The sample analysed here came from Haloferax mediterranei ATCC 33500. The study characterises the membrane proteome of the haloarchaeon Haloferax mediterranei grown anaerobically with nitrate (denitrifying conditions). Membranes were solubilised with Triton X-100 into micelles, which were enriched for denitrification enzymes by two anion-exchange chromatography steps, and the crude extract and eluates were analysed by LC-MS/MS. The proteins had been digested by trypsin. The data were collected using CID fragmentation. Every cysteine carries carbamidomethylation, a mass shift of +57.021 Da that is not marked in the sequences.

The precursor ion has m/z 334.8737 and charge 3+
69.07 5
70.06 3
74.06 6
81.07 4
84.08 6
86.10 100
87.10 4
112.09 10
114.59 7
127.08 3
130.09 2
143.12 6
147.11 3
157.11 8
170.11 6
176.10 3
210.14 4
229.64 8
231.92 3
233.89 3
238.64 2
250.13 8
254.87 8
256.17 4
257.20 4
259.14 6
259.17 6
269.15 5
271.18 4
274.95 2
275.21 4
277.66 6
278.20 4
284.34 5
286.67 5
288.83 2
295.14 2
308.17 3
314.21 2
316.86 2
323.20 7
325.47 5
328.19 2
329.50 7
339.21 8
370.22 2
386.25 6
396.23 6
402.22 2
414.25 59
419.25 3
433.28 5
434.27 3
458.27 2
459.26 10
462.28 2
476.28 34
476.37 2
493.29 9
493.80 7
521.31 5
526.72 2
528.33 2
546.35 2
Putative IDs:
#1 RVTGLGTK[+43.0058]K (confidence 0.65)
#2 RVTGLGTKK[+43.0058] (confidence 0.15)
Same sequence; the site is what is uncertain.
Observed mass: 1001.599 Da
Peak annotations, taking the likeliest candidate:
69.07 5 unknown
70.06 3 unknown
74.06 6 y1++
81.07 4 unknown
84.08 6 immonium K-NH3
86.10 100 immonium L/I
87.10 4 immonium L/I isotope
112.09 10 immonium R-NH3
114.59 7 unknown
127.08 3 unknown
130.09 2 y1-NH3+
143.12 6 unknown
147.11 3 y1+
157.11 8 unknown
170.11 6 unknown
176.10 3 unknown
210.14 4 unknown
229.64 8 y4-H2O++
231.92 3 unknown
233.89 3 unknown
238.64 2 y4++
250.13 8 unknown
254.87 8 unknown
256.17 4 b2+
257.20 4 unknown
259.14 6 unknown
259.17 6 unknown
269.15 5 unknown
271.18 4 unknown
274.95 2 unknown
275.21 4 unknown
277.66 6 unknown
278.20 4 unknown
284.34 5 unknown
286.67 5 y5-NH3++
288.83 2 unknown
295.14 2 unknown
308.17 3 unknown
314.21 2 unknown
316.86 2 unknown
323.20 7 unknown
325.47 5 unknown
328.19 2 unknown
329.50 7 unknown
339.21 8 b3-H2O+
370.22 2 unknown
386.25 6 a4+
396.23 6 b4-H2O+
402.22 2 y3-NH3+
414.25 59 b4+
419.25 3 y3+
433.28 5 unknown
434.27 3 unknown
458.27 2 y4-H2O+
459.26 10 y4-NH3+
462.28 2 unknown
476.28 34 y4+
476.37 2 unknown
493.29 9 unknown
493.80 7 unknown
521.31 5 unknown
526.72 2 unknown
528.33 2 unknown
546.35 2 unknown